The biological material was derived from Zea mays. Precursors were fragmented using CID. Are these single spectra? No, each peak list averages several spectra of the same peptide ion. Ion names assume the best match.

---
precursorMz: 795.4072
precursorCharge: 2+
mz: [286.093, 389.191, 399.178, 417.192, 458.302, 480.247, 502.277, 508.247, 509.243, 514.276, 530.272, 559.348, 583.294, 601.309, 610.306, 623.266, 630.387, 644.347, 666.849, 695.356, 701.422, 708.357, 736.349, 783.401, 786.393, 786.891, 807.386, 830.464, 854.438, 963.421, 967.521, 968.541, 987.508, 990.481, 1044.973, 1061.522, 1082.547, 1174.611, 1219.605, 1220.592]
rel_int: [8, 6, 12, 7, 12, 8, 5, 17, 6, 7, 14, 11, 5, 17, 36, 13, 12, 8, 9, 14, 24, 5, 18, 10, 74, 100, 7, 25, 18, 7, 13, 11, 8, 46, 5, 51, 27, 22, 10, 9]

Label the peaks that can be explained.
480.247  a5
508.247  b5
509.243  b5 M+1
610.306  y10^2
623.266  b6
666.849  y11^2
695.356  y12^2
708.357  a7
736.349  b7
783.401  y6
786.393  parent-H2O^2
786.891  parent-H2O^2 M+1
807.386  b8
854.438  y7
967.521  y8
968.541  y8 M+1
1082.547  y9
1219.605  y10
1220.592  y10 M+1

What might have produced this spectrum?
EAGLHDIANFIAYR
Confidence: 99%

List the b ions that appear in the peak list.
b5, b6, b7 and b8.

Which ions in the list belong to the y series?
y6, y7, y8, y9, y10, y11 and y12.

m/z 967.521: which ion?
The peak at m/z 967.521 is y8: the last 8 residues (IANFIAYR), charge 1+.